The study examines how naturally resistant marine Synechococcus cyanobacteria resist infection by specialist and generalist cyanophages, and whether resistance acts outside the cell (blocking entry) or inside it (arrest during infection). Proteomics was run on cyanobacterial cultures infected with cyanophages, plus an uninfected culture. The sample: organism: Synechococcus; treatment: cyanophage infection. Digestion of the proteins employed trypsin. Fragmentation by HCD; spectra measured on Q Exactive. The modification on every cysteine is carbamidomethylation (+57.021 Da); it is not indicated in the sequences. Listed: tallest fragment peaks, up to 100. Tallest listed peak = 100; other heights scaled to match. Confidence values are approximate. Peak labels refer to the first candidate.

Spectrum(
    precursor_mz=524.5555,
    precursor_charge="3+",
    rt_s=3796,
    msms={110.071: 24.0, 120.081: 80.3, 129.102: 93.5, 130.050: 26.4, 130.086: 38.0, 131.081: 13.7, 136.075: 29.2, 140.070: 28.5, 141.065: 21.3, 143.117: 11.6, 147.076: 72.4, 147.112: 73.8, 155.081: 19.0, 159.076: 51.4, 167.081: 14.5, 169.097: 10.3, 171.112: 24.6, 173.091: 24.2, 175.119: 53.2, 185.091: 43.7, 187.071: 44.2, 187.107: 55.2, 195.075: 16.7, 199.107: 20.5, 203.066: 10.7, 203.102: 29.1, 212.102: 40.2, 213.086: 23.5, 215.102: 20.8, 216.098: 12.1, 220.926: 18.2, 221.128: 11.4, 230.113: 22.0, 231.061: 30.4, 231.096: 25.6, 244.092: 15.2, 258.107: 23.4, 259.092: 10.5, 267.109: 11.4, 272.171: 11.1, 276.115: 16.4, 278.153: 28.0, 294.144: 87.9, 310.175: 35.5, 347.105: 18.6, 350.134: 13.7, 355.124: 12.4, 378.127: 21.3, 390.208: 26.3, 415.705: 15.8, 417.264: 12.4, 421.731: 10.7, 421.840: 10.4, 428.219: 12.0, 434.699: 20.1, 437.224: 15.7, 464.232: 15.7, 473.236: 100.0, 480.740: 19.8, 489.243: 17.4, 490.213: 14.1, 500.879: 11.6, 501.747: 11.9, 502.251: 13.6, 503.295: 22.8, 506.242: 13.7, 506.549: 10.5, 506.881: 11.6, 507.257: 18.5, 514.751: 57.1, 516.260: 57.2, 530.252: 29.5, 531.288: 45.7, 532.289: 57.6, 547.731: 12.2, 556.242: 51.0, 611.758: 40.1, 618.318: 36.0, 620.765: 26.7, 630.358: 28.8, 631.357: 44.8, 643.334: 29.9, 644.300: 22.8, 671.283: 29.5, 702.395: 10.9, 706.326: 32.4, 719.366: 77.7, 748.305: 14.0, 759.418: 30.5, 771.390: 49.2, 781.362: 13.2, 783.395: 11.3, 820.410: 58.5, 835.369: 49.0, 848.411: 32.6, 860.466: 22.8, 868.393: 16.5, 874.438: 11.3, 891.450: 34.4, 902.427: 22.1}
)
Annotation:
m/z 147.11: y1
m/z 310.18: y2
m/z 530.25: y4
m/z 644.30: y5
m/z 781.36: y6
m/z 868.39: y7
m/z 434.70: y7 2+
m/z 556.24: y9 2+
m/z 620.77: y10 2+
m/z 671.28: y11 2+
m/z 231.10: b2
m/z 129.10: y1-H2O
m/z 130.09: y1-NH3
m/z 147.08: y2-NH3 2+
m/z 490.21: y8-H2O 2+
m/z 547.73: y9-NH3 2+
m/z 611.76: y10-H2O 2+
m/z 213.09: b2-H2O
m/z 203.10: a2
m/z 110.07: H immonium
m/z 136.08: Y immonium
Assignment: ETTENESHNYGYK
Match probability: 99%
Modified residues: none
Calculated mass: 1570.6536 Da
Intensity explained: 25%
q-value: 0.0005